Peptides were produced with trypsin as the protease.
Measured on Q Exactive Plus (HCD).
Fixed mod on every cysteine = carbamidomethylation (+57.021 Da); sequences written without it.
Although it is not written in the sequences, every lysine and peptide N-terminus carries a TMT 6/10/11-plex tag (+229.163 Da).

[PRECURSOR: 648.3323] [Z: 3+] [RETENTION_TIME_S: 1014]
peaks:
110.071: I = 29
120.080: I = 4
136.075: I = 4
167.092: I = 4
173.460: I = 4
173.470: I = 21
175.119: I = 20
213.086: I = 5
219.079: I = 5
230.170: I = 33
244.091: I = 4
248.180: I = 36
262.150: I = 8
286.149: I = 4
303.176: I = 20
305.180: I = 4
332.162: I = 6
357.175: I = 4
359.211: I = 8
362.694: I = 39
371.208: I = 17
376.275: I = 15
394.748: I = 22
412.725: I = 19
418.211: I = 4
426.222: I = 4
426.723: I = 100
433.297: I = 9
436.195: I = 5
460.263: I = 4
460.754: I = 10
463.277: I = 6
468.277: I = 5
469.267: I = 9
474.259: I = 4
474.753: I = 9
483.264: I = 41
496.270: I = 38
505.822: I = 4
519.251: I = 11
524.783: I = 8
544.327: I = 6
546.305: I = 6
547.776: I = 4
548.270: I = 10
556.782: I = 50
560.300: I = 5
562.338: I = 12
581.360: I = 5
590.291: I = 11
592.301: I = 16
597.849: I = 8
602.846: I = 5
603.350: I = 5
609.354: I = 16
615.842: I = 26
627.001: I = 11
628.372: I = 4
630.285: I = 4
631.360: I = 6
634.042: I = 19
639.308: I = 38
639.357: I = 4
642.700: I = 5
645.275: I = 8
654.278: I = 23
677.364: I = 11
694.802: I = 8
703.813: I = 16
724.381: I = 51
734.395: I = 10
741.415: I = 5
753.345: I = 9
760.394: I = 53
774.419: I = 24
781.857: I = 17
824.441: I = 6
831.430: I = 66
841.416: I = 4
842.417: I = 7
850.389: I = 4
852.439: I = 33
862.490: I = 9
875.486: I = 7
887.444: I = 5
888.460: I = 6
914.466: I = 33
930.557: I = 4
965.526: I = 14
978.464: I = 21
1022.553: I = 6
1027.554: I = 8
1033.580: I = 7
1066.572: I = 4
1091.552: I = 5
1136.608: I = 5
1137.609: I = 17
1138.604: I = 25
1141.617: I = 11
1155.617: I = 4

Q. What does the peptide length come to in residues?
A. Residue count: 15.

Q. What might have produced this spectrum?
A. EHIDQLM(ox)ALGASEQR (99%)

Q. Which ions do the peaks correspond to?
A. 175.119 y1 | 303.176 y2 | 519.251 y4 | 590.291 y5 | 760.394 y7 | 831.430 y8 | 978.464 y9 | 1091.552 y10 | 359.211 b1 | 496.270 b2 | 609.354 b3 | 305.180 b3++ | 724.381 b4 | 362.694 b4++ | 852.439 b5 | 426.723 b5++ | 965.526 b6 | 483.264 b6++ | 556.782 b7++ | 592.301 b8++ | 286.149 y2-NH3 | 630.285 y6-NH3 | 914.466 y9-CH4SO | 1027.554 y10-CH4SO | 418.211 b5-NH3++ | 474.259 b6-H2O++ | 474.753 b6-NH3++ | 547.776 b7-H2O++ | 548.270 b7-NH3++ | 468.277 a2 | 581.360 a3 | 824.441 a5 | 627.001 parent-CH4SO+++ | 219.079 internal-M(ox)A | 244.091 internal-DQ | 332.162 internal-LM(ox)A | 357.175 internal-IDQ | 110.071 immonium H | 230.170 whole tag

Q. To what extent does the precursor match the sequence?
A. Using the theoretical m/z of 648.3333, one obtains an error of -1.6 ppm.

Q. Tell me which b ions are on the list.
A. b1, b2, b3, b4, b5, b6, b7 and b8.

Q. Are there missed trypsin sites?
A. No missed sites.